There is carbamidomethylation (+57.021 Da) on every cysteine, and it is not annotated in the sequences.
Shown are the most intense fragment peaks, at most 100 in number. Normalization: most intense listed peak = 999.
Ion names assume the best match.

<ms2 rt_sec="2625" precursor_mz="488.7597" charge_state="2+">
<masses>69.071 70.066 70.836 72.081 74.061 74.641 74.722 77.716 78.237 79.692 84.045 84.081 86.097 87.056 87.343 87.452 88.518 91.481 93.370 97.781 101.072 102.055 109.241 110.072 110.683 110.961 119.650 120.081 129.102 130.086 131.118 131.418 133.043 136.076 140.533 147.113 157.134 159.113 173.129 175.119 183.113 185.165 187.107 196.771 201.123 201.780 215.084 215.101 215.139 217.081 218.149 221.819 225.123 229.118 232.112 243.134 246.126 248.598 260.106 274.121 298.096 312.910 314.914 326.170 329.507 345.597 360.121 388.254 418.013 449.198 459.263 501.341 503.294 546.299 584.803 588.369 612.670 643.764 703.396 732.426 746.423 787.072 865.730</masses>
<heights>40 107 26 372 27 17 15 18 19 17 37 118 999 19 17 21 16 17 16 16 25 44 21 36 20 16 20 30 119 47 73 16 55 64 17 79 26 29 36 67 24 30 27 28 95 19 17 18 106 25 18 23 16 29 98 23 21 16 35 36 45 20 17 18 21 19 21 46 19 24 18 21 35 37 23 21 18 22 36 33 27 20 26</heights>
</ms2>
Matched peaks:
147.113 y1 +K
218.149 y2 +A
388.254 y4 +GL
501.341 y5 +I
588.369 y6 +S
703.396 y7 +D
274.121 b2 +IC
129.102 y1-H2O
130.086 y1-NH3
201.123 y2-NH3
246.126 a2
84.081 immonium K-NH3
86.097 immonium L/I
133.043 immonium C(cam)
Peptide call: ICDSIGLAK, secure, 99%
Modifications: only the fixed ones
Elemental formula: C41H73N11O14S
Mass error: -1.1 ppm
Share of listed intensity explained: 42%
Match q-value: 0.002
Protein's organism: Dicentrarchus labrax
Precursor neutral mass: 975.505 Da
Residues whose order the peaks leave open: I1-C2, G6-L7

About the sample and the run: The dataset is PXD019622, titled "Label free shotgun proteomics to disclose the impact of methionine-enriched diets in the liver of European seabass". Sample from Dicentrarchus labrax. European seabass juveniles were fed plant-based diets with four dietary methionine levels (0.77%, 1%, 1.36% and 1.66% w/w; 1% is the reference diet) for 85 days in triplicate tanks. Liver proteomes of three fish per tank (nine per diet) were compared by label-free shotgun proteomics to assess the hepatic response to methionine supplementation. Sample details: material: liver; time: 85 days of feeding. Enzyme used for proteolysis: trypsin. Instrument of acquisition: Q Exactive.